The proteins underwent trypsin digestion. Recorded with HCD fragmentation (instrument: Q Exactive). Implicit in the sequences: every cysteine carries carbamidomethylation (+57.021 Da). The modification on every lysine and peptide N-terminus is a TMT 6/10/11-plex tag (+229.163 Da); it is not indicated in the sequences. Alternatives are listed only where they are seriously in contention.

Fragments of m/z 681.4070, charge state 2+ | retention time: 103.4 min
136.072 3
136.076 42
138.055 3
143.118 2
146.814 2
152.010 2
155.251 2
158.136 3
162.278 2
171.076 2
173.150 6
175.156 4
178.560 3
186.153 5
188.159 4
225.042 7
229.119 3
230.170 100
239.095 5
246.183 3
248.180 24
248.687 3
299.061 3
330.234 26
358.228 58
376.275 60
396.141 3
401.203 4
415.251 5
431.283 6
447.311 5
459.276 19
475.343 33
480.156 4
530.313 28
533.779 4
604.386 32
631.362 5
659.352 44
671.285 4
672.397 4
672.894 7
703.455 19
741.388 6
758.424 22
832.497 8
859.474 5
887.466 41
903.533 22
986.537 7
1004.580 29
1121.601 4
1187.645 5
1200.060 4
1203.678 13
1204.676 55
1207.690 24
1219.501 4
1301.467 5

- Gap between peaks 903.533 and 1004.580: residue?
  The match is threonine (T): gap 101.047, residue mass 101.048.

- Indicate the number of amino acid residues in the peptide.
  8 residues in total.

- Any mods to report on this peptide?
  Nope.

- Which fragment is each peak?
  - y1 +K, 376.275
- y2 +V, 475.343
- y3 +E, 604.386
- y4 +V, 703.455
- y5 +E, 832.497
- y6 +A, 903.533
- y7 +T, 1004.580
- b1 +Q, 358.228
- b2 +T, 459.276
- b3 +A, 530.313
- b4 +E, 659.352
- b5 +V, 758.424
- b6 +E, 887.466
- b7 +V, 986.537
- a1, 330.234
- a2, 431.283
- a4, 631.362
- a6, 859.474
- parent-H2O²⁺, 672.397
- parent-NH3²⁺, 672.894
- internal EV, 229.119
- internal TAEV, 401.203
- whole tag, 230.170

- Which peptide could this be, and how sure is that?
  QTAEVEVK (0.99)

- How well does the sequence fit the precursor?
  By calculation the m/z is 681.4057, which means an error of +2.0 ppm.

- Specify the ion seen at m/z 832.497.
  m/z 832.497 is labelled y5, which refers to the last 5 residues (EVEVK), charge 1+.